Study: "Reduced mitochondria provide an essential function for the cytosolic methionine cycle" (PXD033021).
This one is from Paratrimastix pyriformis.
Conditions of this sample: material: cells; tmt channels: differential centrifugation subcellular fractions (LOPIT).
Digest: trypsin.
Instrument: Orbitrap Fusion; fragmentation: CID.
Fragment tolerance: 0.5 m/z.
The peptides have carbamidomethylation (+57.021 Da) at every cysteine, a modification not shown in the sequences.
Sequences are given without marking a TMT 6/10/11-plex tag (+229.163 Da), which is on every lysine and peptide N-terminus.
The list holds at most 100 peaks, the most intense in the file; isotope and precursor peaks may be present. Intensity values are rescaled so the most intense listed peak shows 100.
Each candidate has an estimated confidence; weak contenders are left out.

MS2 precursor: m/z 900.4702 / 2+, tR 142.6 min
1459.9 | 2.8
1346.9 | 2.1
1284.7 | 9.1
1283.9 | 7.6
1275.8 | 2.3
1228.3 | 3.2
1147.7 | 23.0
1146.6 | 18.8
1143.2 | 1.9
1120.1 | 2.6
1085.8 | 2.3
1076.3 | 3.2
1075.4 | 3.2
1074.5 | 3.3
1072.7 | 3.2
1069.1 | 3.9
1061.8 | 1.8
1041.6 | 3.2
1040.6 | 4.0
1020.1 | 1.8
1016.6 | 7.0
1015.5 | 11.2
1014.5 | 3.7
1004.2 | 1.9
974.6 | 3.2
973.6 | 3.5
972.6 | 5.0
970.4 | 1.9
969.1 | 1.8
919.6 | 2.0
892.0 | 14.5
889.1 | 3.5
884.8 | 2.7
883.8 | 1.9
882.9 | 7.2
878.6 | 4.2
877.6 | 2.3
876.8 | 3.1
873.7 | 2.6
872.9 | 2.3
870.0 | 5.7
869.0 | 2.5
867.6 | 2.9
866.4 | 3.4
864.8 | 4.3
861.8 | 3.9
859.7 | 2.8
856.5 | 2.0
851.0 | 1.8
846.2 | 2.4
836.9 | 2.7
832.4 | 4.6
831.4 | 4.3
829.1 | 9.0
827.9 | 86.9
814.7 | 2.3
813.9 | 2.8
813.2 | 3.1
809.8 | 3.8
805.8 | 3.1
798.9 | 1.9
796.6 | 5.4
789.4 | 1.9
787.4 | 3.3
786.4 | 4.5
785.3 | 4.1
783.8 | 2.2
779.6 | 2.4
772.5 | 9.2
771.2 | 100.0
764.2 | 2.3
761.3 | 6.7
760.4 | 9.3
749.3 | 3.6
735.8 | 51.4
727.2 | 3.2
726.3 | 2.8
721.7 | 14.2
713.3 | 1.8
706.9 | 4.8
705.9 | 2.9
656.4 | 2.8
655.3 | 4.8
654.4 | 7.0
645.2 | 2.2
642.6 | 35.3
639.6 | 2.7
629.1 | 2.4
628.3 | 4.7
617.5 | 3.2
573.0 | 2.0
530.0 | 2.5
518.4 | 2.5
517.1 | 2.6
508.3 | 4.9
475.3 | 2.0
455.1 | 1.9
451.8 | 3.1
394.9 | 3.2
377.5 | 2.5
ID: STGGLDAALMHWALQ
Match confidence: 0.99
Not ruled out: -
PTMs: only the fixed ones
Formula: C77[13C]4H127N20[15N]O23S
Calculated mass: 1798.9239 Da
Error: +1.1 ppm
Intensity explained: 51%
Cleavages seen: 8 of 14
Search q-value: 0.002
Termini: one end was not made by the enzyme
Matched peaks:
654.4 → y5
785.3 → y6
1040.6 → y9
760.4 → b6
831.4 → b7
1015.5 → b9
1146.6 → b10
642.6 → b11^2
735.8 → b12^2
771.2 → b13^2
827.9 → b14^2
1016.6 → b9+i
1041.6 → y9+i